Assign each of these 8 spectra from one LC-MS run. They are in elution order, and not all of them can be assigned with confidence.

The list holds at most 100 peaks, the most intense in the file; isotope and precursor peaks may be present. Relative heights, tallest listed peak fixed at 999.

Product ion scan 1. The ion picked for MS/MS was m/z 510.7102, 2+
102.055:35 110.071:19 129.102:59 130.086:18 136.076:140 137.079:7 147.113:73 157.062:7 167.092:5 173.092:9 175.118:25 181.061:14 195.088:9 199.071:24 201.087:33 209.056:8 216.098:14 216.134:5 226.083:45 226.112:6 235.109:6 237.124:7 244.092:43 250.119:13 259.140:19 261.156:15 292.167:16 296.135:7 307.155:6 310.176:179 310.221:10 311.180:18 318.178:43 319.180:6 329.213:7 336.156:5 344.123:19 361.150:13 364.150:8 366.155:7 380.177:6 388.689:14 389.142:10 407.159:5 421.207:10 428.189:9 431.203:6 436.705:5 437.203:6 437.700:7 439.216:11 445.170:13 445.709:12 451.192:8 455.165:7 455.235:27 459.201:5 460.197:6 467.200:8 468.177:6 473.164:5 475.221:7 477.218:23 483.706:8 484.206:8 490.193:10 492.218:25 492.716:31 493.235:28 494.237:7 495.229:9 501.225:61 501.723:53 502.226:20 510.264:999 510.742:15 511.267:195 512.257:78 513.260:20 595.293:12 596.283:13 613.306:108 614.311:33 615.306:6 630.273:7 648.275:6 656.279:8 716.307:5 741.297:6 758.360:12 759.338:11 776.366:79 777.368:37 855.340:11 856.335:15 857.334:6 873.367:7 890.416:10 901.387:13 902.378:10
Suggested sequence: not identified
Part of the spectrum fits: ENYTGHGNK (2+, m/z 510.23): 147.113 y1+, 244.092 b2+, 261.156 y2+, 318.178 y3+, 407.159 b3+, 455.235 y4+, 512.257 y5+, 613.306 y6+, 776.366 y7+, 890.416 y8+

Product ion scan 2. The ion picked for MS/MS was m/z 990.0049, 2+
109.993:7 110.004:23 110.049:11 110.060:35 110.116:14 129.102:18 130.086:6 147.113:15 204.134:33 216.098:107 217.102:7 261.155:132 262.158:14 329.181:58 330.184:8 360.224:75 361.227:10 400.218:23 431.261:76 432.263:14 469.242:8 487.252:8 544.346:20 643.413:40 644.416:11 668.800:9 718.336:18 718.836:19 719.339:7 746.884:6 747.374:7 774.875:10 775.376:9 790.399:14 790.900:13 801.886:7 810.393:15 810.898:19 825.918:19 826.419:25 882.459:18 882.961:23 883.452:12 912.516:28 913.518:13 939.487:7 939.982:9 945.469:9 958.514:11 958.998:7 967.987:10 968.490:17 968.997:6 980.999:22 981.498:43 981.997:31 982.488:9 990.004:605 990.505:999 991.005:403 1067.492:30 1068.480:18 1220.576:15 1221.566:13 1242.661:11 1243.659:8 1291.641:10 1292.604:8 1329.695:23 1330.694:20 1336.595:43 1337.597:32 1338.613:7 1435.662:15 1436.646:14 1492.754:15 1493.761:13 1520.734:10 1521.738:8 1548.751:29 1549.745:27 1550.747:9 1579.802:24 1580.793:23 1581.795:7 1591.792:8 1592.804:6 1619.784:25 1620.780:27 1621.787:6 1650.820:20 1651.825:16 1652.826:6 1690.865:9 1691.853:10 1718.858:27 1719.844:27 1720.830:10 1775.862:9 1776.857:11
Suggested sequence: unknown

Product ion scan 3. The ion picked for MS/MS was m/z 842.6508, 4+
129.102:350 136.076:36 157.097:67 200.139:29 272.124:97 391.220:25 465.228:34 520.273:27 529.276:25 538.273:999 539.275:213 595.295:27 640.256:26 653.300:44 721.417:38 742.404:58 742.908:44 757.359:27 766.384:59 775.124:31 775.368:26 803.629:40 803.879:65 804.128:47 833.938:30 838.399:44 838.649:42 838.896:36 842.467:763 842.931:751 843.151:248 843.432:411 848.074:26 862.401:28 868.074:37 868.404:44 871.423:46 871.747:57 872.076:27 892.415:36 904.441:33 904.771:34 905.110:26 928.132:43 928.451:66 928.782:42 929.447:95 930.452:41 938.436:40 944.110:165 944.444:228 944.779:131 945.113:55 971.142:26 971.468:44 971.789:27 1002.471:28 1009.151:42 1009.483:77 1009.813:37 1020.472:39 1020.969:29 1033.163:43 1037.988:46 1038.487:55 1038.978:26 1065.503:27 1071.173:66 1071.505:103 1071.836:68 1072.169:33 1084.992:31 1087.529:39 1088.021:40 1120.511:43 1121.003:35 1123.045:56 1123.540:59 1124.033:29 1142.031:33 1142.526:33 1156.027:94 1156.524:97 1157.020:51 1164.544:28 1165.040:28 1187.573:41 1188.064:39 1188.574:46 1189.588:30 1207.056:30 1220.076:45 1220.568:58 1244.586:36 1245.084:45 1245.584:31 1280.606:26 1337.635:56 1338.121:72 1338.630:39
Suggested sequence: none found

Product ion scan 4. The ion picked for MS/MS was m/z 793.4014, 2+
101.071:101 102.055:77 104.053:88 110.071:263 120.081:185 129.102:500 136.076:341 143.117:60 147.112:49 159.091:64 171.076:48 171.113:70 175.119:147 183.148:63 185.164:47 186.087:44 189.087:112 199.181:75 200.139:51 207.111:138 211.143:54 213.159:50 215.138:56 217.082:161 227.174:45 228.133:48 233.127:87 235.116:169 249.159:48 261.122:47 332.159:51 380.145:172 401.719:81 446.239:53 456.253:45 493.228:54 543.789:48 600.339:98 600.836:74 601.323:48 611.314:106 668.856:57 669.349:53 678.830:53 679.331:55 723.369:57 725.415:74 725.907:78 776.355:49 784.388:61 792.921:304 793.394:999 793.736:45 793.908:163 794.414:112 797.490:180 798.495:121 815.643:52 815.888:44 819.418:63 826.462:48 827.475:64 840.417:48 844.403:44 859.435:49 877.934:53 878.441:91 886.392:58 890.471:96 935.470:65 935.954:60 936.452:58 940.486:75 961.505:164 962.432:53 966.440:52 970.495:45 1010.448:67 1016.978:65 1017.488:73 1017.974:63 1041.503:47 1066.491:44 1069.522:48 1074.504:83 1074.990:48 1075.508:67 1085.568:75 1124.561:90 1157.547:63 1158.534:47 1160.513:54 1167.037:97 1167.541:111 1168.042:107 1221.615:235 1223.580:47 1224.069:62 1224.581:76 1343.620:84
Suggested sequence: unassigned

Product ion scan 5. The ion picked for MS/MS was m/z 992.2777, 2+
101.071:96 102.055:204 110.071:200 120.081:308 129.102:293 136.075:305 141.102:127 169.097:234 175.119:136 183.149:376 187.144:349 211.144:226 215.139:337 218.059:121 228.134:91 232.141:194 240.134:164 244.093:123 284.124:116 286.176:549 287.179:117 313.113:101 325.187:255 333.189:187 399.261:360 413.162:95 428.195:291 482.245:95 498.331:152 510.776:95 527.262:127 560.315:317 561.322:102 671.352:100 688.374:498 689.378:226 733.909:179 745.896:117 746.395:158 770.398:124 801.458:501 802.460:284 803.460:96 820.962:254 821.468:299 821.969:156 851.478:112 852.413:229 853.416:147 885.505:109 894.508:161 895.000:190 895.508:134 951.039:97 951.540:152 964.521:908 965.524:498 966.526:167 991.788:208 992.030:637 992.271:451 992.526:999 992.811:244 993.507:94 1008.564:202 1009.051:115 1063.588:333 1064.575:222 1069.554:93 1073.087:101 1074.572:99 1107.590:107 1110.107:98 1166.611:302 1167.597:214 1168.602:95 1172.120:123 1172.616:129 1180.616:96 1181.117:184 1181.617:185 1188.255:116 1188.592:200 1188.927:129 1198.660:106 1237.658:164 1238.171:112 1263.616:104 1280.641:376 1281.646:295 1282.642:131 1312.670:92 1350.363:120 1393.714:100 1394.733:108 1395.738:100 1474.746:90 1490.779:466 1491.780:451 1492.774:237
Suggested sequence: unidentified

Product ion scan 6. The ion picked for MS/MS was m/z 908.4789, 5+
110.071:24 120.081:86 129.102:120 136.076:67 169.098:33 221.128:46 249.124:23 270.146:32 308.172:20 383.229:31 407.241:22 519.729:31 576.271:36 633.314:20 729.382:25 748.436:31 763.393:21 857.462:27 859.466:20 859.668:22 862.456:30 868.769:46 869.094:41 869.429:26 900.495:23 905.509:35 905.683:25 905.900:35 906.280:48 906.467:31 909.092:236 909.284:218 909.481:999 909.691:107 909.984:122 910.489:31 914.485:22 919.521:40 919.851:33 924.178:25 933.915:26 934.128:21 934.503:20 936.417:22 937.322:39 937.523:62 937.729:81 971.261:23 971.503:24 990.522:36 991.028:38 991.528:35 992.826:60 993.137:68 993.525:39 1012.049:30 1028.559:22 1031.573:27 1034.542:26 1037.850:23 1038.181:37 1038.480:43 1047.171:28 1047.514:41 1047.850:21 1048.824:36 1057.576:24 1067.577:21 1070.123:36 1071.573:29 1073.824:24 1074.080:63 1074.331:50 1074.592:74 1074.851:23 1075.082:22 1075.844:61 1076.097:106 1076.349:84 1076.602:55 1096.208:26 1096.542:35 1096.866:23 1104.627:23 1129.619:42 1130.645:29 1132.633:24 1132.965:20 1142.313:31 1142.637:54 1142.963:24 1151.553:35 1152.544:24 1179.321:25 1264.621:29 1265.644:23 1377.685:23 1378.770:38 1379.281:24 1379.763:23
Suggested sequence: no peptide assigned

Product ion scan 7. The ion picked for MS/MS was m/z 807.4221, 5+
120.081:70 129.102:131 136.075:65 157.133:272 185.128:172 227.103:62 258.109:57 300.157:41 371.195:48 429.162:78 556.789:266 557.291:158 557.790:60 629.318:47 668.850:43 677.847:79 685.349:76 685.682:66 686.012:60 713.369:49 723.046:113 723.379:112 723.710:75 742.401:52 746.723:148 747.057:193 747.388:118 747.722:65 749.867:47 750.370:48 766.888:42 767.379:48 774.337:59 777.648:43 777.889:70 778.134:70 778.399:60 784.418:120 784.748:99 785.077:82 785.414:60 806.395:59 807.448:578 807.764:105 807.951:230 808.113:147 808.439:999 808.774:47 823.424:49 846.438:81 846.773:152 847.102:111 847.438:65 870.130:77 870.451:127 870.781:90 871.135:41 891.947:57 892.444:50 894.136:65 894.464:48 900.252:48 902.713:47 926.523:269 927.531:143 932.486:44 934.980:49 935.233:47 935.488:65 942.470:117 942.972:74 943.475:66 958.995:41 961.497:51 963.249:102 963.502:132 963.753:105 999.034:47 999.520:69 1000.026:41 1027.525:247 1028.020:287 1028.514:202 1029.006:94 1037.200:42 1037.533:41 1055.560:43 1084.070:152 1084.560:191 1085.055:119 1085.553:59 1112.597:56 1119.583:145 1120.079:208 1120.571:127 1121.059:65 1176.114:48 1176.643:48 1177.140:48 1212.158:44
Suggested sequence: ALLELRETPESDAADALAIGLTHLFSADPLKAHMMER
Estimated confidence: high, 90%
Mods: none; Error: +7.2 ppm; Explained intensity: 53%; Bonds covered: 15 of 36; Organism: Akkermansia muciniphila
Fragment matches: 120.081 Imm-F, 157.133 a2+, 185.128 b2+, 227.103 int PE, 258.109 int DAA, 300.157 int DAL, 371.195 int ADAL, 429.162 int PESD, 556.789 y9++, 557.291 y9++ iso1, 557.790 y9++ iso2, 668.850 b12-H2O++, 677.847 b12++, 685.349 y18+++, 685.682 y18+++ iso1, 686.012 y18+++ iso2, 713.369 b13++, 723.046 y19+++, 723.379 y19+++ iso1, 723.710 y19+++ iso2, 746.723 y20+++, 747.057 y20+++ iso1, 747.388 y20+++ iso2, 747.722 y20+++ iso3, 766.888 y13++, 774.337 y6+, 784.418 y21+++, 784.748 y21+++ iso1, 785.077 y21+++ iso2, 785.414 y21+++ iso3, 823.424 y14++, 846.438 y23+++, 846.773 y23+++ iso1, 847.102 y23+++ iso2, 847.438 y23+++ iso3, 870.130 y24+++, 891.947 y15++, 892.444 y15++ iso1, 926.523 b8+, 927.531 b8+ iso1, 942.470 y16++, 942.972 y16++ iso1, 943.475 y16++ iso2, 1027.525 y18++, 1028.020 y18++ iso1, 1028.514 y18++ iso2, 1029.006 y18++ iso3, 1084.070 y19++, 1119.583 y20++, 1120.079 y20++ iso1, 1176.114 y21++

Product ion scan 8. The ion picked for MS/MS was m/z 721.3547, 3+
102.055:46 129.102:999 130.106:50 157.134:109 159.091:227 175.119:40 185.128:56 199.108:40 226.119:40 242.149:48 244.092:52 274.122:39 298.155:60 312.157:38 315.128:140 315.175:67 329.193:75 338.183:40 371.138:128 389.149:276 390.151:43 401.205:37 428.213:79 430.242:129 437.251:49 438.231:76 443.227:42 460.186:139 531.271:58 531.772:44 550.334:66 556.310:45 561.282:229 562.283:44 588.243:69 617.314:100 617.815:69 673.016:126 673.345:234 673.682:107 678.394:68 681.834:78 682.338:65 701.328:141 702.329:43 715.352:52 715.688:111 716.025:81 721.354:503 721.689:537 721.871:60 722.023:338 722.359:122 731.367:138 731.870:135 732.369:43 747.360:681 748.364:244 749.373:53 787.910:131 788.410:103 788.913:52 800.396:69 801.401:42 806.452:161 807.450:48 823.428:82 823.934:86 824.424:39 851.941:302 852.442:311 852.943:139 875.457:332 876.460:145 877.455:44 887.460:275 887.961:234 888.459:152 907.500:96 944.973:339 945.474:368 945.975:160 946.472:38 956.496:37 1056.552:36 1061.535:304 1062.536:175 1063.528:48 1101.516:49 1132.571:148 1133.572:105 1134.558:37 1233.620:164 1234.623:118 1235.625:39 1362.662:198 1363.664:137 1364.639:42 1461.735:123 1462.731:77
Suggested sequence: CK[+42.0106]DAGAIVETAWKWMTGPR
Estimated confidence: low, 55%
Competing matches: [+42.0106]-CKDAGAIVETAWKWMTGPR - low, 45%
The site of the modification is ambiguous.
Organism: Akkermansia muciniphila
Fragment matches, taking the likeliest candidate: 102.055 Imm-E, 159.091 Imm-W, 175.119 y1+, 242.149 int GAI, 244.092 int DAG, 274.122 b2+, 315.128 int DAGA, 329.193 y3+, 371.138 b3-H2O+, 389.149 b3+, 390.151 b3+ iso1, 430.242 y4+, 438.231 y7++, 460.186 b4+, 531.271 y8++, 531.772 y8++ iso1, 561.282 y5+, 562.283 y5+ iso1, 588.243 b6+, 617.314 y10++, 617.815 y10++ iso1, 681.834 y11++, 682.338 y11++ iso1, 701.328 b7+, 702.329 b7+ iso1, 715.352 prec-H2O+++, 715.688 prec-H2O+++ iso1, 716.025 prec-H2O+++ iso2, 721.354 prec+++, 721.689 prec+++ iso1, 722.023 prec+++ iso2, 722.359 prec+++ iso3, 731.367 y12++, 731.870 y12++ iso1, 732.369 y12++ iso2, 747.360 y6+, 748.364 y6+ iso1, 749.373 y6+ iso2, 787.910 y13++, 788.410 y13++ iso1, 788.913 y13++ iso2, 800.396 b8+, 801.401 b8+ iso1, 823.428 y14++, 823.934 y14++ iso1, 851.941 y15++, 852.442 y15++ iso1, 852.943 y15++ iso2, 875.457 y7+, 876.460 y7+ iso1, 887.460 y16++, 887.961 y16++ iso1, 888.459 y16++ iso2, 944.973 y17++, 945.474 y17++ iso1, 945.975 y17++ iso2, 946.472 y17++ iso3, 1061.535 y8+, 1062.536 y8+ iso1, 1101.516 b11+, 1132.571 y9+, 1133.572 y9+ iso1, 1233.620 y10+, 1234.623 y10+ iso1, 1235.625 y10+ iso2, 1362.662 y11+, 1363.664 y11+ iso1, 1461.735 y12+, 1462.731 y12+ iso1
Likely also present: AIDTLKLEGDEATGAQIVYR (3+, m/z 721.72): 185.128 b2+, 338.183 y2+, 401.205 b4+, 437.251 y3+, 550.334 y4+, 678.394 y5+, 806.452 y7+, 907.500 y8+, 1056.552 b10+

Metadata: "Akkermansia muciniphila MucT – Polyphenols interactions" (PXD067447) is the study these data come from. Species: Akkermansia muciniphila ATCC BAA-835. Conditions of this sample: strain: MucT (ATCC BAA-835); material: cells; medium: basal medium; treatment: vehicle control; time: 21 h. Digestion protease: trypsin. Setup: Orbitrap Exploris 480, HCD.